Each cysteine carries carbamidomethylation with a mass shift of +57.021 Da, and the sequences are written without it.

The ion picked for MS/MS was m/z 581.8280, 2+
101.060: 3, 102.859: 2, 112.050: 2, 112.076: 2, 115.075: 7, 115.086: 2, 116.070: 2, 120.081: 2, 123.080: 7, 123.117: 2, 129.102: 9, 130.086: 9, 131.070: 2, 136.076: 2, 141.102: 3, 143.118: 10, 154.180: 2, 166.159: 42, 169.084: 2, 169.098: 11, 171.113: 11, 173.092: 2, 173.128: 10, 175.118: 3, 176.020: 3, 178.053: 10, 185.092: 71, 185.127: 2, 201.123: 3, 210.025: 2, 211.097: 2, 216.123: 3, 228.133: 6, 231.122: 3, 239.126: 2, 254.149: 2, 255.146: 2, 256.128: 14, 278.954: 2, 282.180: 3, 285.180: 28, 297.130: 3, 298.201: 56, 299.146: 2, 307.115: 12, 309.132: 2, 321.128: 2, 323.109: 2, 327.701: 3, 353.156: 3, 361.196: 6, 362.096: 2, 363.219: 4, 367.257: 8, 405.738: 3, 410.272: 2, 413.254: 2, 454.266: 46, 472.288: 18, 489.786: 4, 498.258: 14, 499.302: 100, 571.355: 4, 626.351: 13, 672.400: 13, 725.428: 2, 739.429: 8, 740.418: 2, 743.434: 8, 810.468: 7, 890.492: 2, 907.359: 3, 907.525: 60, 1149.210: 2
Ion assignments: 175.118 -> y1 +R, 361.196 -> y2 +W, 498.258 -> y3 +H, 626.351 -> y4 +K, 739.429 -> y5 +L, 810.468 -> y6 +A, 405.738 -> y6(2+), 907.525 -> y7 +P, 454.266 -> y7(2+), 489.786 -> y8(2+) +A, 185.092 -> b2 +[Acetyl]-AA, 256.128 -> b3 +A, 890.492 -> y7-NH3, 228.133 -> a3, 282.180 -> PAL internal, 410.272 -> PALK internal
ID: [Acetyl]-AAAPALKHWR
Confidence: 0.99
PTMs: acetylation on the N-terminus; Elemental formula: C54H83N17O12; Monoisotopic mass: 1161.6407 Da; Precursor mass error: +0.6 ppm; Explained intensity: 36%; Protein match: Alpha-mannosidase 2C1 (MAN2C1, Q9NTJ4); Neutral mass: 1161.641 Da

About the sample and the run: In terms of species, the sample is from Homo sapiens. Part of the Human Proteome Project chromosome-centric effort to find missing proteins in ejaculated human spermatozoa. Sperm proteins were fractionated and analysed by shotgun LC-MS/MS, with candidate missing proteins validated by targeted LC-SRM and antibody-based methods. Sample conditions: material: ejaculated spermatozoa. Cleaved with trypsin. Fragment ions were generated by HCD.